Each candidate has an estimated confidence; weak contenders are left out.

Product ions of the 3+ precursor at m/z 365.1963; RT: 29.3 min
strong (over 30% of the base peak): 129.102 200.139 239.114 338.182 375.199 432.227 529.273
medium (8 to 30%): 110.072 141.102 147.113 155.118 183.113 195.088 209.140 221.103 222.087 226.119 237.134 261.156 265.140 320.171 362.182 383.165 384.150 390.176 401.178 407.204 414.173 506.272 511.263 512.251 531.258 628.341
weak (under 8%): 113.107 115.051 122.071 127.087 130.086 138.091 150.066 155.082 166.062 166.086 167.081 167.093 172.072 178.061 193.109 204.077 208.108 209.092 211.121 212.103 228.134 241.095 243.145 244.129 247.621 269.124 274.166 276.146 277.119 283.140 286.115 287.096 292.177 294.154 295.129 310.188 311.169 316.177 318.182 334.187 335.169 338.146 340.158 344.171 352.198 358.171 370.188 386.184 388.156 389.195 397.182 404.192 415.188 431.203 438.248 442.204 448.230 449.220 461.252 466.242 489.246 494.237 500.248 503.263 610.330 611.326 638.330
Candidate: NITHVPGGGNK
Estimated confidence: high
Mods: none; Monoisotopic mass: 1092.5676 Da; Protein match: Microtubule-associated protein tau (MAPT, P10636); Residues: 676-686; Organism: Homo sapiens; Observed mass: 1092.567 Da; Residues whose order the peaks leave open: N1-I2, T3-H4, P6-G7
Peak annotations: 110.072 (immonium H); 115.051 (internal-GG); 127.087 (internal-PG-CO); 129.102 (y1-H2O); 130.086 (y1-NH3); 147.113 (y1); 155.082 (internal-PG); 172.072 (internal-GN); 200.139 (a2); 209.140 (internal-HV-CO); 212.103 (internal-PGG); 221.103 (internal-TH-H2O); 228.134 (b2); 237.134 (internal-HV); 239.114 (internal-TH); 243.145 (y2-H2O); 244.129 (y2-NH3); 261.156 (y2); 265.140 (y6^2); 269.124 (internal-PGGG); 286.115 (internal-GGGN); 311.169 (b3-H2O); 320.171 (internal-THV-H2O); 334.187 (internal-HVP); 338.182 (internal-THV); 352.198 (internal-ITH); 358.171 (y4-NH3); 375.199 (y4); 383.165 (internal-PGGGN); 438.248 (a4); 448.230 (b4-H2O); 466.242 (b4); 512.251 (y6-NH3); 529.273 (y6); 628.341 (y7)

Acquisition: The origin of the sample is Homo sapiens. Dissociation method: HCD.